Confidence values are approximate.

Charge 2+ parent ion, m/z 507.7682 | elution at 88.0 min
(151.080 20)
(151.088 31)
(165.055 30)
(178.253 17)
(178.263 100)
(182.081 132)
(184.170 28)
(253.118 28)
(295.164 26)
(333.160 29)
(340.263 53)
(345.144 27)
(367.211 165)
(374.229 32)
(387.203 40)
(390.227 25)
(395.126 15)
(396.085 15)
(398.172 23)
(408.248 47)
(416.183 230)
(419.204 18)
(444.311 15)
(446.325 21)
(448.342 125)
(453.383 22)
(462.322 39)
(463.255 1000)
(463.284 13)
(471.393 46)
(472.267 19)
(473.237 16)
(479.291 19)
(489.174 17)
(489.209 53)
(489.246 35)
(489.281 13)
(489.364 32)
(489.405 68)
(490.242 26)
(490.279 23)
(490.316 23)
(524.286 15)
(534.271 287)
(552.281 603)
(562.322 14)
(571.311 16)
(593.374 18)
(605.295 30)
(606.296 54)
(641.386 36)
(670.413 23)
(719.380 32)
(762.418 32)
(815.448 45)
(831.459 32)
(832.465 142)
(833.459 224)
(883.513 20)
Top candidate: FAFSVPLAY
Chance of being right: 99%
Monoisotopic mass: 1013.5222 Da | Intensity explained: 54% | Bond coverage: 4 of 8 | Protein match: Ribosome quality control complex subunit TCF25 (TCF25, Q9BQ70) | Location: 418-426 | Protein's organism: Homo sapiens
Fragment matches:
182.081  y1
253.118  y2
463.255  y4
562.322  y5
552.281  b5
762.418  b7
833.459  b8
534.271  b5-H2O
815.448  b8-H2O
524.286  a5

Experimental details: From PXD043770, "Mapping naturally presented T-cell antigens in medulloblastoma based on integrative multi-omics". Derived from Homo sapiens. Sample conditions: material: brain tumor tissue; clinical group: medulloblastoma; extract: HLA class I immunoprecipitation (W6/32). Which protease was used? None; the peptides were measured undigested. Measured on Orbitrap Fusion Lumos (CID).